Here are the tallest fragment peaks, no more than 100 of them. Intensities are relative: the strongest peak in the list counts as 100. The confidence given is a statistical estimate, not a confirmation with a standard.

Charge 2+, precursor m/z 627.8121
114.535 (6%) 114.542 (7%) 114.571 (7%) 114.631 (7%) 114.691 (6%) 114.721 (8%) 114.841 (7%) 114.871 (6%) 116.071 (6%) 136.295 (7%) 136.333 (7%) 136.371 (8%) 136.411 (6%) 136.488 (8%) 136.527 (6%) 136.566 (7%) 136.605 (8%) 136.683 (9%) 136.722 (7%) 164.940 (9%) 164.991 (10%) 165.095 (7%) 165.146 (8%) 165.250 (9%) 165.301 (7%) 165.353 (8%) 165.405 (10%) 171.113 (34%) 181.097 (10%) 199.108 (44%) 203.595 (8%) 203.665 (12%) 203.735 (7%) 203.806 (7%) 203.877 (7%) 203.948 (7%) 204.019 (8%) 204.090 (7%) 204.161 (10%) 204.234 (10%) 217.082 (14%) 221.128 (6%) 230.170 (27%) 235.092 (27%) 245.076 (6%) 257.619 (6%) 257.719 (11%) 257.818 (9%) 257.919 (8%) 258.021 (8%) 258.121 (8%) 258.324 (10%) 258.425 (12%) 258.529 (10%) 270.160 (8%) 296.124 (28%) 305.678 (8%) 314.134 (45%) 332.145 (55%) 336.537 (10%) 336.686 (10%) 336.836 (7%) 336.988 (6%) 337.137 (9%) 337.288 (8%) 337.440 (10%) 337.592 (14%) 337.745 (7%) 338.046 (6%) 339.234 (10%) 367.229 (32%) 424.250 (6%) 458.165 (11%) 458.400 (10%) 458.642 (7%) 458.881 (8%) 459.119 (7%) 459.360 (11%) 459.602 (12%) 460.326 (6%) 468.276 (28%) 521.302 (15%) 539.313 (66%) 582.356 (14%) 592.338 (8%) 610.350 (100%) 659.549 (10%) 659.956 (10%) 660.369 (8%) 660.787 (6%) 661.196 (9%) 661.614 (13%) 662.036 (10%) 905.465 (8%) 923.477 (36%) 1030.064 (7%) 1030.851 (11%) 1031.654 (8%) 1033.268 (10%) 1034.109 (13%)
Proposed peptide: (+229.16)-HTAAPTDPTD
Certainty: 99%
Chemical formula: C50[13C]4H84N13[15N]O20
Theoretical neutral mass: 1253.6091 Da
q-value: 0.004
Source protein: Proteolipid protein 2 (Plp2, Q9R1Q7)
Residues: 141-150
Protein's organism: Mus musculus
Observed mass: 1253.610 Da
Peptide ends: one end was not made by the enzyme
Order taken from the database: P5-D7, T9-D10
Explained peaks: [(217.082, "y2-H2O"), (230.170, "whole tag"), (235.092, "y2"), (314.134, "y3-H2O"), (332.145, "y3"), (339.234, "a1"), (367.229, "b1"), (468.276, "b2"), (521.302, "b3-H2O"), (539.313, "b3"), (582.356, "a4"), (592.338, "b4-H2O"), (610.350, "b4"), (905.465, "b7-H2O"), (923.477, "b7")]

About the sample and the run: The specimen is from Mus musculus. Sample details: material: primary lung fibroblasts; tmt channels: control, hypoosmotic, hyperosmotic, low temperature, high temperature (duplicates) mixed in one run. Digestion protease: trypsin. Recorded with HCD fragmentation (instrument: Q Exactive).